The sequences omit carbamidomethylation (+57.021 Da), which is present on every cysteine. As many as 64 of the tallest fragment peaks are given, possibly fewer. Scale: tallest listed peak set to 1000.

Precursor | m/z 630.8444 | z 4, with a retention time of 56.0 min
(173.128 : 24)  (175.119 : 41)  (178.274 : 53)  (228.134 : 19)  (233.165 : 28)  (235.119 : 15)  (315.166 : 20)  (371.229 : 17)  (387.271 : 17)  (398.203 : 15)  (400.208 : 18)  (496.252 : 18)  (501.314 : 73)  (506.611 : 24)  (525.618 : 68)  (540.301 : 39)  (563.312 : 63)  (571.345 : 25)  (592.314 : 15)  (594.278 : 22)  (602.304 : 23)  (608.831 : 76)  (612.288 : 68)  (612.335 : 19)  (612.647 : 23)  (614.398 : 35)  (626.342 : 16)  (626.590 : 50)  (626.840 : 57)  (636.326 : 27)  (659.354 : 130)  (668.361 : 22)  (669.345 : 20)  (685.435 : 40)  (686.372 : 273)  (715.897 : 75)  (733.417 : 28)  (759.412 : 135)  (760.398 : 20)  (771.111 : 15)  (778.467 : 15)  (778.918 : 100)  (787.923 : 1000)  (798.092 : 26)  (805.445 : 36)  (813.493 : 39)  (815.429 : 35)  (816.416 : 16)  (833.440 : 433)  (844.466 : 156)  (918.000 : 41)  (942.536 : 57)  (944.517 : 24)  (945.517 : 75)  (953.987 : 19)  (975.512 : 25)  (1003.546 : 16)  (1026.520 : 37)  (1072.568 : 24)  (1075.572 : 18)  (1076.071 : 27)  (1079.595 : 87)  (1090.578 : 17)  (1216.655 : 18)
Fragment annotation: y1 +R 175.12, y3 +VI 387.27, y4 +N 501.31, y5 +I 614.40, y6 +A 685.44, y7 +Q 813.49, y8 +E 942.54, y9 +H 1079.60, y9^2 540.30, y10 +H 1216.66, y10^2 608.83, y11^2 +T 659.35, y12^2 +L 715.90, y13^2 +S 759.41, y13^3 506.61, y14^2 +G 787.92, y14^3 525.62, y15^2 +L 844.47, y15^3 563.31, y16^2 +F 918.00, y16^3 612.34, y17^2 +D 975.51, y19^2 +SL 1075.57, y20^3 +E 760.40, y21^3 +I 798.09, b3 +KIE 371.23, b5 +SL 571.35, b6 +D 686.37, b7 +F 833.44, b9 +LG 1003.55, b10 +S 1090.58, b16^3 612.65, b17^2 +A 953.99, b17^3 636.33, y14-H2O^2 778.92, b6-H2O 668.36, b6-NH3 669.35, b7-H2O 815.43, b7-NH3 816.42, b10-H2O 1072.57, a7 805.45, prec-H2O^4 626.34, prec-NH3^4 626.59, internal IN 228.13, prec-NH3^4 M+1 626.84, y19^2 M+1 1076.07
Top candidate: KIESLDFLGSLTHHEQAINVIR
Match confidence: 0.99
PTMs: none | Theoretical neutral mass: 2519.3496 Da | Explained intensity: 88% | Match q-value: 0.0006 | Organism: Saccharomyces cerevisiae | Precursor neutral mass: 2519.348 Da | Order not fixed by the main ion series: S4-L5, V20-I21

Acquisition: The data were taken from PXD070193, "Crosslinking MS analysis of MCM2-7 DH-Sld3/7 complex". The material is from Saccharomyces cerevisiae. The sample: run type: fraction series; material: purified MCM2-7 double hexamer-Sld3/Sld7 protein complex; treatment: BS3 crosslinking; dose: 5 mM BS3; extract: tryptic peptides, size exclusion enriched crosslinked peptides; fraction: SEC fraction 8. Digestion was done with trypsin. The instrument in this experiment was Orbitrap Fusion Lumos.